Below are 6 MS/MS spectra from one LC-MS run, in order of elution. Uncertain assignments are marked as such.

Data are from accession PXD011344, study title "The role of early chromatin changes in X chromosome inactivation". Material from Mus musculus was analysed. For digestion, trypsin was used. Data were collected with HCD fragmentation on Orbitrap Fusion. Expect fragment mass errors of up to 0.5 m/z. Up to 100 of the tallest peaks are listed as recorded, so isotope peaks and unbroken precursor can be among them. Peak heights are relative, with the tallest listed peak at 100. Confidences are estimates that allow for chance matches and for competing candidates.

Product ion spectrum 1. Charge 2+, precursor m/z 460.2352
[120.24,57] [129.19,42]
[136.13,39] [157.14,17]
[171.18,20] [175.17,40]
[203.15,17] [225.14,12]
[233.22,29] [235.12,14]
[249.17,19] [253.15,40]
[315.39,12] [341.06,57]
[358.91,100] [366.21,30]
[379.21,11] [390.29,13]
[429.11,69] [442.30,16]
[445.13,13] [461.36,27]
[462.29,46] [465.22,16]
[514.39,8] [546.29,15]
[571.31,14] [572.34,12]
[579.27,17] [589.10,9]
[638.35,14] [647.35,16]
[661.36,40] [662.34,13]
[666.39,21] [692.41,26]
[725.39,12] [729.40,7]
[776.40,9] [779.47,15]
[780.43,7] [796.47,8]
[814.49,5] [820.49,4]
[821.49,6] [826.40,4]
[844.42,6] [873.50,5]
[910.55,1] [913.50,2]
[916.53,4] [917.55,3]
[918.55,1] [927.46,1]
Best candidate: RPSTAWTT (prob. 0.50); else other (prob. 0.50)
Peaks accounted for: 120.24: y1+, 129.19: a1+, 203.15: y2-H2O+, 341.06: b3+, 442.30: b4+, 579.27: y5+, 666.39: y6+

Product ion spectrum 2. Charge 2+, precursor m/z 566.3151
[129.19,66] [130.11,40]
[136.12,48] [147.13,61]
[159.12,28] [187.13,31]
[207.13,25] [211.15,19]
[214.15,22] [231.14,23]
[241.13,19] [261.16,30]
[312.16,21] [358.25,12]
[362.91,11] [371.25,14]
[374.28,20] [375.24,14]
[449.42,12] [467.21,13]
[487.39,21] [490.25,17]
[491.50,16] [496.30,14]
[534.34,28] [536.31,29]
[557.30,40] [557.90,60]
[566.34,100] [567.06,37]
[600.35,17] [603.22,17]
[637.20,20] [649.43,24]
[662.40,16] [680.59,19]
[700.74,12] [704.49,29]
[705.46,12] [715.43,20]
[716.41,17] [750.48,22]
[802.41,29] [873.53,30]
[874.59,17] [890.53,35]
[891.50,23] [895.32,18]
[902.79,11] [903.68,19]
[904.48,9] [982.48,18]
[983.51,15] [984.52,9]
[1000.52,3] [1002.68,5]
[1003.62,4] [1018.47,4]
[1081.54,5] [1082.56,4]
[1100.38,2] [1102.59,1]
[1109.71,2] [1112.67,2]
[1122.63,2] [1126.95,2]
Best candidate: no peptide assigned

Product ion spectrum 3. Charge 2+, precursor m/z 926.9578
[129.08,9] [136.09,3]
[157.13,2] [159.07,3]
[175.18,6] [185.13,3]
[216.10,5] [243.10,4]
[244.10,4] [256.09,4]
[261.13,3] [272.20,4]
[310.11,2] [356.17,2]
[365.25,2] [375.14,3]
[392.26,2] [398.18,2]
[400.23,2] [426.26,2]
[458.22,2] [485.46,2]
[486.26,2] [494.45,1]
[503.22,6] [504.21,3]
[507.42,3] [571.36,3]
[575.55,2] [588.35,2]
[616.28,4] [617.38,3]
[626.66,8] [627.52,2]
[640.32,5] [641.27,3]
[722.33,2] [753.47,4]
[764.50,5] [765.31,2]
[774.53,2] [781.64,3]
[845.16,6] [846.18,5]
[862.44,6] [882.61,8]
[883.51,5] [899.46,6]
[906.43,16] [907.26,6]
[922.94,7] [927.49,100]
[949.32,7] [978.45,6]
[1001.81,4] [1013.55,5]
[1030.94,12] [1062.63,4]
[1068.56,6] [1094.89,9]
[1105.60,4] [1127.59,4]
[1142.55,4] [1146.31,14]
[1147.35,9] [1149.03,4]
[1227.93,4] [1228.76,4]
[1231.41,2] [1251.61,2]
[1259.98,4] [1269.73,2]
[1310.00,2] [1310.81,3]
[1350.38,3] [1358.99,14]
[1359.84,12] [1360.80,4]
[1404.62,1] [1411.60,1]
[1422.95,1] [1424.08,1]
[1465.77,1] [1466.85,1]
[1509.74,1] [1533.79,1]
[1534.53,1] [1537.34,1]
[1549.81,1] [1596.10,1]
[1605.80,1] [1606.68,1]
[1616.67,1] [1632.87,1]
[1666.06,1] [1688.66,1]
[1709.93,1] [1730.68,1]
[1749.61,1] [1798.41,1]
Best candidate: not identified

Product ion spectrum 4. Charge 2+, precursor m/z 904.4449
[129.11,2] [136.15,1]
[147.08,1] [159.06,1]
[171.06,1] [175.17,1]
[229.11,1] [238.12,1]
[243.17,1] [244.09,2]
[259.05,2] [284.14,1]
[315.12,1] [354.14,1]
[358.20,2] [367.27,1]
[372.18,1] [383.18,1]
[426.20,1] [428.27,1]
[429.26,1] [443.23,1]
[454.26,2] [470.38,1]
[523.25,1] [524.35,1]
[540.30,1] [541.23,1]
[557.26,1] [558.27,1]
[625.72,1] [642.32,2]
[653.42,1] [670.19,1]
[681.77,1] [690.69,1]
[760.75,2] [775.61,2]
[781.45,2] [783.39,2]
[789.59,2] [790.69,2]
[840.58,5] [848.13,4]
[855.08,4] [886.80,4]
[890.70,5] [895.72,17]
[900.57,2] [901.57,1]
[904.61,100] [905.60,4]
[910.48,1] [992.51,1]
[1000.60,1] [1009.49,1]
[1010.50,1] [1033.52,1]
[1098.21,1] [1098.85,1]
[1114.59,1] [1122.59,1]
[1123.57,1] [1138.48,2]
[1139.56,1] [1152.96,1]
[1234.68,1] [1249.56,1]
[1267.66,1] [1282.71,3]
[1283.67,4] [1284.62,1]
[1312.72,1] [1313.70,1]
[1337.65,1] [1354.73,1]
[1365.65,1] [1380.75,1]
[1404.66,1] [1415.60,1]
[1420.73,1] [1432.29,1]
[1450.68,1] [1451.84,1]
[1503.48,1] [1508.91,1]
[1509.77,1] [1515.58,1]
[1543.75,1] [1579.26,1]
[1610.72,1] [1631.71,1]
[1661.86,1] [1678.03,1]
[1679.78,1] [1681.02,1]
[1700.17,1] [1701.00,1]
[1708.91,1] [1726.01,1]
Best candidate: none found

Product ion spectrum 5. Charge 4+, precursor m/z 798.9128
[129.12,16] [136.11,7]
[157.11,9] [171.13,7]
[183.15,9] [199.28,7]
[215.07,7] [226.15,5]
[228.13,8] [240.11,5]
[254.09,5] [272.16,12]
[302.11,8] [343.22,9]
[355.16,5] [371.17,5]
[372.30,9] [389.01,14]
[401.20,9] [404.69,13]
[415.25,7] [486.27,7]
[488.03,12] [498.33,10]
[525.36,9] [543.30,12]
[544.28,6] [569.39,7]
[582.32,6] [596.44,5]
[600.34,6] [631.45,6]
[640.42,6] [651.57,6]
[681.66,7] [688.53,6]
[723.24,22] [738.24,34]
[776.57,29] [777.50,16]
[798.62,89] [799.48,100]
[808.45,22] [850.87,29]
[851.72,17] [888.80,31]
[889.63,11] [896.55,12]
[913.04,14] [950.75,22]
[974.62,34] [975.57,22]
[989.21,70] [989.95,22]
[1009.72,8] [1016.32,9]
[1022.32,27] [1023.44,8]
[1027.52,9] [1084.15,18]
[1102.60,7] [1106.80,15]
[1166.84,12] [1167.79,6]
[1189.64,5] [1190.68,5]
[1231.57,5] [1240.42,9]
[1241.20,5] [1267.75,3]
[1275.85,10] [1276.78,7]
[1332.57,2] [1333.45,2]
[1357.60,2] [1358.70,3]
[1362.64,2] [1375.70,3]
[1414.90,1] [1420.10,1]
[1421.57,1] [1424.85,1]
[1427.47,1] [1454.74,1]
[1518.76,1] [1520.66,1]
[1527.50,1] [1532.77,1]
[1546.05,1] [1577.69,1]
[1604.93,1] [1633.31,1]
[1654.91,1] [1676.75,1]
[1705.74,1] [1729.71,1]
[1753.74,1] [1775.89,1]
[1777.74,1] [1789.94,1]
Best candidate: no reliable match

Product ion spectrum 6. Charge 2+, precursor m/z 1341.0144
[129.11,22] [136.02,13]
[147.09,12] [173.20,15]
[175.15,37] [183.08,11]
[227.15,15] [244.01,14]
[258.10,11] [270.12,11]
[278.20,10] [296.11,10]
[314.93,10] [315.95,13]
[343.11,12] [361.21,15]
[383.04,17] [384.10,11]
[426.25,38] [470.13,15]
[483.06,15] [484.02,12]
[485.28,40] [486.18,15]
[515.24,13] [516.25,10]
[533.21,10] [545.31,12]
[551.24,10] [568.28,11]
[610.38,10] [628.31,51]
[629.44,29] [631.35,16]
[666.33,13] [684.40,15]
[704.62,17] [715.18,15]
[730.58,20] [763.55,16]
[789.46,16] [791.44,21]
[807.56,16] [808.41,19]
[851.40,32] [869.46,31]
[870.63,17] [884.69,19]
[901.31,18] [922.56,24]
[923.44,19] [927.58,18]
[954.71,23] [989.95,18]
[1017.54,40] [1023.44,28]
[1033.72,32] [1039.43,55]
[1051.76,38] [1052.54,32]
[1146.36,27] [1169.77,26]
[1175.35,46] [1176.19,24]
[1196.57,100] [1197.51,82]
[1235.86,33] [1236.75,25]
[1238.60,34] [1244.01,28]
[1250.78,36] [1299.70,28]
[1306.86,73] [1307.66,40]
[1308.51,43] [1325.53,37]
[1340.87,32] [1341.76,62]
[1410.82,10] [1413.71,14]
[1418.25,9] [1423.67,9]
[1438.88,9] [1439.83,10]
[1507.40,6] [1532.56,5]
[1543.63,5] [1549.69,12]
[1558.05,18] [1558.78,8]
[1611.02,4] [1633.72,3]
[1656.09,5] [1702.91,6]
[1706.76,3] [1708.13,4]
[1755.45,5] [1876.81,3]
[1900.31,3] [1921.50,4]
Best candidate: unidentified